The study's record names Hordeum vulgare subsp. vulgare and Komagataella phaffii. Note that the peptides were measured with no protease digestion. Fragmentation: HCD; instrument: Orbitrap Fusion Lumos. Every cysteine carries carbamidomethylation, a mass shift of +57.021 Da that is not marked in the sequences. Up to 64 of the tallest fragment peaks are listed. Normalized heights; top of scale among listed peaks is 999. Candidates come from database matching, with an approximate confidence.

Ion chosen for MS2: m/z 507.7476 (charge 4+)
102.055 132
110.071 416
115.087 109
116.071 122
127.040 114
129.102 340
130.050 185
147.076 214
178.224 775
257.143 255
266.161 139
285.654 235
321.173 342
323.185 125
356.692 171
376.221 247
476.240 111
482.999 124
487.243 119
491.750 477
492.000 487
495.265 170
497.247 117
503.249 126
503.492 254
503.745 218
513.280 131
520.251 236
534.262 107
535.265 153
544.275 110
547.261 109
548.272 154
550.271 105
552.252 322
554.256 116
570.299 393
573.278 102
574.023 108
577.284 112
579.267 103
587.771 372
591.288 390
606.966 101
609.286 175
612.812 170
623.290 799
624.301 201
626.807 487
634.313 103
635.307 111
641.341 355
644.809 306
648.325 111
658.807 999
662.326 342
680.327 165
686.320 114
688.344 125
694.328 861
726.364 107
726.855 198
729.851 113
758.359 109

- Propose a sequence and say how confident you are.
  EEARQRM(ox)ADAAAAAGHKTQ
Confidence: near certain

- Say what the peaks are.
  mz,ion
147.076,y1
376.221,y3
513.280,y4
257.143,y4^2+
570.299,y5
285.654,y5^2+
641.341,y6
321.173,y6^2+
356.692,y7^2+
552.252,b9^2+
587.771,b10^2+
623.290,b11^2+
658.807,b12^2+
694.328,b13^2+
729.851,b14^2+
758.359,b15^2+
130.050,y1-NH3
495.265,y4-H2O
102.055,a1
491.750,p-CH4SO^4+
503.249,p-H2O^4+
503.492,p-NH3^4+
266.161,HK internal
323.185,GHK internal
110.071,imm(H)
492.000,p-CH4SO^4+ isotope
503.745,p-NH3^4+ isotope

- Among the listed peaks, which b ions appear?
  b9, b10, b11, b12, b13, b14 and b15.